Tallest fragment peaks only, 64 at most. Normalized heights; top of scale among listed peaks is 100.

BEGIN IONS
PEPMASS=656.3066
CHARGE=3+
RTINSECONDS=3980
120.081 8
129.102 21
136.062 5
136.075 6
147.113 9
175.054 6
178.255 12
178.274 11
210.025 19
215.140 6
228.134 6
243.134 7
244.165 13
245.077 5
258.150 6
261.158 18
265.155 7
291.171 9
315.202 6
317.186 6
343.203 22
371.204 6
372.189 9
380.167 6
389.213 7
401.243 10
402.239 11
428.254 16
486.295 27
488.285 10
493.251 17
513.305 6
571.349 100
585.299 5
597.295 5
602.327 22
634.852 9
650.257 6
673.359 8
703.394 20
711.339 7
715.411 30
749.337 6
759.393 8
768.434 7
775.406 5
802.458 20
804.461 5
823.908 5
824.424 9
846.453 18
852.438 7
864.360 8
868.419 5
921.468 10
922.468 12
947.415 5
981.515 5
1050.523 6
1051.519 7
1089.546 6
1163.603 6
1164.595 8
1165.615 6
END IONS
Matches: {"(carb)-MSMKEVDEQMLNVQNK": "75%", "MSMK(carb)EVDEQMLNVQNK": "10%"}
Precursor neutral mass: 1965.898 Da
Peak annotations, taking the likeliest candidate:
147.113 → y1 +K
261.158 → y2 +N
389.213 → y3 +Q
488.285 → y4 +V
602.327 → y5 +N
715.411 → y6 +L
846.453 → y7 +M
175.054 → b1 +(carb)-M
650.257 → b5
749.337 → b6 +V
864.360 → b7 +D
129.102 → y1-H2O
371.204 → y3-H2O
372.189 → y3-NH3
585.299 → y5-NH3

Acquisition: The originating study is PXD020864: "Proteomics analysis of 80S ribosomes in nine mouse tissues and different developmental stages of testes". The sample originates from Mus musculus. The study profiles the protein composition of 80S monosomes purified from nine adult mouse tissues to look for tissue-specific ribosome heterogeneity. It also profiles testes at 1, 2, 3 and 4 weeks after birth to follow ribosome composition during testis development. Experimental condition: material: kidney; time: adult; extract: 80S ribosome (monosome) proteins. Protein digestion was performed with trypsin. Fragmentation: HCD; instrument: Orbitrap Fusion Lumos.